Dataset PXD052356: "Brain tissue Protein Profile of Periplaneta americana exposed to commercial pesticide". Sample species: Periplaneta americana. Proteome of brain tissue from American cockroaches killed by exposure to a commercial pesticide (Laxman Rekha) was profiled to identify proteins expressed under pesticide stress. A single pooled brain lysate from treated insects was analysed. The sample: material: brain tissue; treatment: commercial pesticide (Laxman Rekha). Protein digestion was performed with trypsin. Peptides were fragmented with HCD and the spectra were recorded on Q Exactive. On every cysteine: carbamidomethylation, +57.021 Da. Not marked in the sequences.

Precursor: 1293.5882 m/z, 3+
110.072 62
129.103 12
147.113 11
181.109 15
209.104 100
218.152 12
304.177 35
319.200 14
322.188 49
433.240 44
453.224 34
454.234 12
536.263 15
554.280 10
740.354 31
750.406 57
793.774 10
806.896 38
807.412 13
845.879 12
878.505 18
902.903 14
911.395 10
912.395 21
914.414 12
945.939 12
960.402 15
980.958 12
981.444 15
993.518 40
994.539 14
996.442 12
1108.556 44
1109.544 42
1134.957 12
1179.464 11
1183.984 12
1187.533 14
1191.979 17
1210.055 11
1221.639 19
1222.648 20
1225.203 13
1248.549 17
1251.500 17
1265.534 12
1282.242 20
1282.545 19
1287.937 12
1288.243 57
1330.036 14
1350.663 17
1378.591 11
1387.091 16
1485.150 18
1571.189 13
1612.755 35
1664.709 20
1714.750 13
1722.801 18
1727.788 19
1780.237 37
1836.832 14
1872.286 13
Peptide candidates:
* HALMTWGDKFSGEEVDDAYDNFEIDDKGFINTAK 99%
Formula: C172H248N42O59S
Matched intensity: 52%
Bonds covered: 18 of 33
Measured neutral mass: 3877.743 Da
Order not shown by the fragments: H1-A2, G7-D8, K9-E13, E14-D17, A18-F22, G28-I30
Fragment assignments: imm. H 110.072; y1-H2O 129.103; y1 147.113; a2 181.109; b2 209.104; y2 218.152; b3-H2O 304.177; y3 319.200; b3 322.188; y4 433.240; b4 453.224; b5-H2O 536.263; b5 554.280; b6 740.354; y7 750.406; y8 878.505; b8 912.395; y17^2 980.958; y9 993.518; y10 1108.556; y21^2 1210.055; y11 1221.639; y11 isotope 1222.648; p-NH3^3 1287.937; y12 1350.663; b30-H2O^2 1714.750